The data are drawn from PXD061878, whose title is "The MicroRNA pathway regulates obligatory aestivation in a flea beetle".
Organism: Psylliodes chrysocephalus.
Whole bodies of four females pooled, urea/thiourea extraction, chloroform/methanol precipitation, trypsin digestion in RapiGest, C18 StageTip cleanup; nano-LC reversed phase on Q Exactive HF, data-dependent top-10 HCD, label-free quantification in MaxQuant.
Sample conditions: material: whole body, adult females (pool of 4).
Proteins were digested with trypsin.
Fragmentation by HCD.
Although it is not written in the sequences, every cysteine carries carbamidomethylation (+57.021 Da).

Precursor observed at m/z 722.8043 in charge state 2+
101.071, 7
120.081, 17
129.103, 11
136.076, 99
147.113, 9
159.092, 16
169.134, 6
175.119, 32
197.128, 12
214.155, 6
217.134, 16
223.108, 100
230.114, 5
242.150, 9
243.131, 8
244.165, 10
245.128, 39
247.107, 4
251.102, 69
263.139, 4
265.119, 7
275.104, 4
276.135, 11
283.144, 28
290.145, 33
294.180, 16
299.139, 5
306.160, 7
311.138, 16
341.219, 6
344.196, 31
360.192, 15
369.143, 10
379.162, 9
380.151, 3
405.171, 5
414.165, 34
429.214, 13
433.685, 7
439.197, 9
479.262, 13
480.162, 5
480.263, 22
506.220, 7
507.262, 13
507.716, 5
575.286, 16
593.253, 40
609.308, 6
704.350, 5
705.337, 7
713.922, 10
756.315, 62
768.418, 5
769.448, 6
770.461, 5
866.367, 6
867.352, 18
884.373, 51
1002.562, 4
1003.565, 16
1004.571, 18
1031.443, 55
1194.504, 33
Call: SYYFQYSTDDR
Match confidence: 0.99
Next best: nothing close
Modifications: none
Elemental formula: C65H85N15O23
Monoisotopic mass: 1443.5943 Da
Error: -0.2 ppm
Matched intensity: 64%
Bond coverage: 9 of 10
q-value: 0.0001
Measured neutral mass: 1443.594 Da
Stretches of unproven order: S1-Y2
Interpreted peaks:
101.07: imm(Q)
120.08: imm(F)
136.08: imm(Y)
175.12: y1
223.11: a2
251.10: b2
276.14: internal FQ
283.14: internal YF-CO
290.15: y2
311.14: internal YF
379.16: internal QYS
405.17: y3
414.17: b3
433.69: y7-H2O 2+
439.20: internal YFQ
506.22: y4
507.72: y8-NH3 2+
593.25: y5
756.32: y6
866.37: y7-H2O
867.35: y7-NH3
884.37: y7
1031.44: y8
1194.50: y9